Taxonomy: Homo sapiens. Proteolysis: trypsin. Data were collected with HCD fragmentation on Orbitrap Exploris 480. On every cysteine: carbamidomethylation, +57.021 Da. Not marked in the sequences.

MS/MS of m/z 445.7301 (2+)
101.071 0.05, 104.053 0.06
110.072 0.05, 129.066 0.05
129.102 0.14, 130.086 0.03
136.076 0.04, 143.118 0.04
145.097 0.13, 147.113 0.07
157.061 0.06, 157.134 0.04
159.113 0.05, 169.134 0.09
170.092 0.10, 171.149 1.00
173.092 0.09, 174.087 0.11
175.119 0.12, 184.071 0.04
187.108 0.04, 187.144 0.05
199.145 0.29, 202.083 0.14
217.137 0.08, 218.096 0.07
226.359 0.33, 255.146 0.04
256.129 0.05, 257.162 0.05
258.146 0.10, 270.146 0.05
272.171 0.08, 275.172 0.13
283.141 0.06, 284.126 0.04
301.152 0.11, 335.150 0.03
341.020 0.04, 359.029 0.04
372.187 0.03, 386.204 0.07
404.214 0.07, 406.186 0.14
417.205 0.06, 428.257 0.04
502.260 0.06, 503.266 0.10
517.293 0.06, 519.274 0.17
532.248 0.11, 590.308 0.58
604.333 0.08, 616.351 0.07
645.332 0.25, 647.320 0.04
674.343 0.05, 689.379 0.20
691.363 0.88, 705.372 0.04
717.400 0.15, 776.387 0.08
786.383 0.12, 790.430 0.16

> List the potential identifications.
NSVAIACR, near certain

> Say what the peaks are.
y5 (590.308), y6 (689.379), y4 (519.274), y3 (406.186), b2 (202.083), y1 (175.119), a2 (174.087), b3 (301.152), internal-SVA (258.146), b3-H2O (283.141), b2-H2O (184.071), b3-NH3 (284.126), y2 (335.150), b4 (372.187)

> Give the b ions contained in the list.
b2, b3 and b4.

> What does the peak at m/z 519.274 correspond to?
m/z 519.274: y4, the last 4 residues (IACR), charge 1+.